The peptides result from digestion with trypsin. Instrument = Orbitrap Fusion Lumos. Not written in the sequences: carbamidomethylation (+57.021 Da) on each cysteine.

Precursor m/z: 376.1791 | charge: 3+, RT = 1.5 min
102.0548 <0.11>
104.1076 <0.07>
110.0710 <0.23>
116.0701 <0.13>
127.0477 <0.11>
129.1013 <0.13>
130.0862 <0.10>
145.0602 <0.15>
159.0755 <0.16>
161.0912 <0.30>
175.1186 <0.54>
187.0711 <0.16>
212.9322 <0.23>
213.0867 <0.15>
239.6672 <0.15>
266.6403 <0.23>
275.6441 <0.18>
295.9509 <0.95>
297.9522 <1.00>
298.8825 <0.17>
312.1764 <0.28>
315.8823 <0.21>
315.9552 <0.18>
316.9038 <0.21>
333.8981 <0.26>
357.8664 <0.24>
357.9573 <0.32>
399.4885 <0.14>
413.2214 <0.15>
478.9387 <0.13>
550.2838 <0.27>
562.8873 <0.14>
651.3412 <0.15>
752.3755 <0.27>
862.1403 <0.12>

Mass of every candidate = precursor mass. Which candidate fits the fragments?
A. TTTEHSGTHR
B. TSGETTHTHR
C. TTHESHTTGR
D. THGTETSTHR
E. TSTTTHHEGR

Which one? B, TSGETTHTHR.

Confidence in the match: 0.99
Fragment assignments: Imm-E at 102.0548; Imm-H at 110.0710; a2 at 161.0912; y1 at 175.1186; y4-H2O++ at 266.6403; y4++ at 275.6441; y2 at 312.1764; y3 at 413.2214; y4 at 550.2838; y6 at 752.3755